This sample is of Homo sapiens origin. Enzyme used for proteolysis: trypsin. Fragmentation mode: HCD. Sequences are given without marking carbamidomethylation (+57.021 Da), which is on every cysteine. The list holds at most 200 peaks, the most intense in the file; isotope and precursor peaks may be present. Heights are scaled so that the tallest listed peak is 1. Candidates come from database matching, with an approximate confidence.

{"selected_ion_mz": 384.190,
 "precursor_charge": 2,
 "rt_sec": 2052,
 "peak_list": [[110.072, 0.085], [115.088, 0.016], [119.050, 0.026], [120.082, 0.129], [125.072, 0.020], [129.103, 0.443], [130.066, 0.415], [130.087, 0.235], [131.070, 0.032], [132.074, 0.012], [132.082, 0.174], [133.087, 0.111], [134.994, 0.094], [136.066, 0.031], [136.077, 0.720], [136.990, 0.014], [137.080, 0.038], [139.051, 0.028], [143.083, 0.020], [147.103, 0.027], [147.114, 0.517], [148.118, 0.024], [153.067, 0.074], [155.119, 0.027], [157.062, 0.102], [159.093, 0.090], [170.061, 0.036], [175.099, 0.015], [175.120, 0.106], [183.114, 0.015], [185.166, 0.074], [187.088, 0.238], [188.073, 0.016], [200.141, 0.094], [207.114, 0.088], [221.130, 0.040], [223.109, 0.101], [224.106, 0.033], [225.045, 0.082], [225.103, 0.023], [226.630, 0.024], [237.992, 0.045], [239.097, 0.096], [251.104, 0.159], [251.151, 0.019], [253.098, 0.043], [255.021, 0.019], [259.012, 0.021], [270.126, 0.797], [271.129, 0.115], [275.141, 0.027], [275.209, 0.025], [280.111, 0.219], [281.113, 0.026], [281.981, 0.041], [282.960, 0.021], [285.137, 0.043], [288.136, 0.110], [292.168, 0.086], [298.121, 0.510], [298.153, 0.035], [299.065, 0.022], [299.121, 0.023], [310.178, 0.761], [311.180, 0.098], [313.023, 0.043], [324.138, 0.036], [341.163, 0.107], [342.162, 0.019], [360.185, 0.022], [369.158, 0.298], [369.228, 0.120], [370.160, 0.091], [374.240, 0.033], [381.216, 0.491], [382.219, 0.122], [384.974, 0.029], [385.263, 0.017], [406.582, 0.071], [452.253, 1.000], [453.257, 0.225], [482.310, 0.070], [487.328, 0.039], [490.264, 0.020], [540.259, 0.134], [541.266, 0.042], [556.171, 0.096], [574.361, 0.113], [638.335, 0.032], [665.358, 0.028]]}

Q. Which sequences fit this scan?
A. {"EWAAYK": "good"}

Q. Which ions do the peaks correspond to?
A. 147.114 y1, 310.178 y2, 381.216 y3, 452.253 y4, 226.630 y4 2+, 638.335 y5, 129.103 y1-H2O, 130.087 y1-NH3, 292.168 y2-H2O, 298.121 b2-H2O, 369.158 b3-H2O, 288.136 a2, 115.088 int(AA-CO), 143.083 int(AA), 136.077 imm(Y), 159.093 imm(W), 137.080 imm(Y) isotope, 148.118 y1 isotope, 299.121 b2-H2O isotope, 311.180 y2 isotope, 370.160 b3-H2O isotope, 382.219 y3 isotope, 453.257 y4 isotope

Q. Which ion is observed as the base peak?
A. The signal at m/z 452.253 corresponds to y4, namely the last 4 residues (AAYK), charge 1+.

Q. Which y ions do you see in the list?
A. y1, y2, y3, y4 and y5.

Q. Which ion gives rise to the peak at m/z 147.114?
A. At m/z 147.114: y1, corresponding to the last residue (K), charge 1+.

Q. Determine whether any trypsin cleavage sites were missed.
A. Zero.